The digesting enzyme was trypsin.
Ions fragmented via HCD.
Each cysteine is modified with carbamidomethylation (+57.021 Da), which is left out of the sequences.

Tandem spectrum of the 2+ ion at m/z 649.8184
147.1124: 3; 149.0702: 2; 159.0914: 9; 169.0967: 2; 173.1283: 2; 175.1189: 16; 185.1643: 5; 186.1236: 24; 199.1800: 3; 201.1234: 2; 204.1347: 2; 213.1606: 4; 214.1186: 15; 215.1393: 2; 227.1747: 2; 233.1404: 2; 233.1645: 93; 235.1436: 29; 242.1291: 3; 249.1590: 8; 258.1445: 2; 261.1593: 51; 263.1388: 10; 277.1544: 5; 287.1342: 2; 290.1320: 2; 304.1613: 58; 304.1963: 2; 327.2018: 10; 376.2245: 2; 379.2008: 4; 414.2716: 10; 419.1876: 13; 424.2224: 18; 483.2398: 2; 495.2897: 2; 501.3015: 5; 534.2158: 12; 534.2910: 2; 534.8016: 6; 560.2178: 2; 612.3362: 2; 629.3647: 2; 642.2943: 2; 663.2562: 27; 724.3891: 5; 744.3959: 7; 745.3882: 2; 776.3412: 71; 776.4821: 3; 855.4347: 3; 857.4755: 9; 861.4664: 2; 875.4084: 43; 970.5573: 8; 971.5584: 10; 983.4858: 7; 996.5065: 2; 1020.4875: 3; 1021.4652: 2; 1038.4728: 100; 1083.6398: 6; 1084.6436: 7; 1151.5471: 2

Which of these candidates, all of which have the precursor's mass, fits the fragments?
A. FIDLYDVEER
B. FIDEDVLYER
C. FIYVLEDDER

FIYVLEDDER, option C. Matching the b and y ions to the spectrum gives 5 for A, 5 for B and 11 for C.

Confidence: confident, 99%
Annotation: 175.1189 -> y1, 304.1613 -> y2, 419.1876 -> y3, 534.2158 -> y4, 663.2562 -> y5, 776.3412 -> y6, 875.4084 -> y7, 1038.4728 -> y8, 1151.5471 -> y9, 261.1593 -> b2, 424.2224 -> b3, 287.1342 -> y2-NH3, 233.1645 -> a2, 185.1643 -> int. VL-CO, 213.1606 -> int. VL, 235.1436 -> int. YV-CO, 249.1590 -> int. IY-CO, 263.1388 -> int. YV, 277.1544 -> int. IY, 376.2245 -> int. IYV
Probable second peptide in the scan: NVLLIDQSPIGK [z=2] - 147.1124 -> y1, 204.1347 -> y2, 214.1186 -> b2, 327.2018 -> b3, 414.2716 -> y4, 501.3015 -> y5, 629.3647 -> y6, 857.4755 -> y8, 970.5573 -> y9, 1083.6398 -> y10